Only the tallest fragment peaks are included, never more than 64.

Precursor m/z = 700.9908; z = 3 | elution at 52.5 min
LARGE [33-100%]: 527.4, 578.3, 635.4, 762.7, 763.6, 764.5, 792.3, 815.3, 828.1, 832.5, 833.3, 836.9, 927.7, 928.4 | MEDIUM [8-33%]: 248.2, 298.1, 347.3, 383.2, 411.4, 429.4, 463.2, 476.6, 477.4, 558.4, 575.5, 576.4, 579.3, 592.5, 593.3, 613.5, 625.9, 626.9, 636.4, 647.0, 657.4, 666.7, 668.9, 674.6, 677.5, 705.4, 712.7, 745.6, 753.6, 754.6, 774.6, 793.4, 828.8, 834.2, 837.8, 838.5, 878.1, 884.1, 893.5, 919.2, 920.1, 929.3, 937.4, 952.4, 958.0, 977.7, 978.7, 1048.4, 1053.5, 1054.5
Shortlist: {"IDSIFQQSETC(cam)DVC(cam)AVTK": "near certain, 99%"}
Precursor error: +0.1 ppm; Explained intensity: 50%; Cleavages seen: 12 of 17; Protein match: Ribosomal protein L13 (TCDM_02783, V5B599); Protein's organism: Trypanosoma cruzi; Neutral mass: 2099.951 Da
Fragment annotation: 248.2 y2 | 347.3 y3 | 578.3 y5 | 677.5 y6 | 792.3 y7 | 952.4 y8 | 1053.5 y9 | 527.4 y9²⁺ | 635.4 y11²⁺ | 763.6 y13²⁺ | 836.9 y14²⁺ | 893.5 y15²⁺ | 937.4 y16²⁺ | 429.4 b4 | 576.4 b5 | 832.5 b7 | 575.5 b10²⁺ | 762.7 b13²⁺ | 878.1 b15²⁺ | 927.7 b16²⁺ | 298.1 b3-H2O | 579.3 y5 isotope | 793.4 y7 isotope | 1054.5 y9 isotope

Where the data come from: Material from Trypanosoma cruzi Dm28c was analysed. The study looks for protein interactors of the mRNA export factors TcSub2 and TceIF4AIII in Trypanosoma cruzi, to find new parts of the trypanosome mRNA maturation and export machinery. Each bait purification is paired with a wild-type control purification. The sample: strain: Dm28c; treatment: pull-down bait TcSub2. Peptides were generated by digestion with trypsin. Acquisition instrument: LTQ Orbitrap XL ETD. Fragment m/z values are accurate only to about 0.5.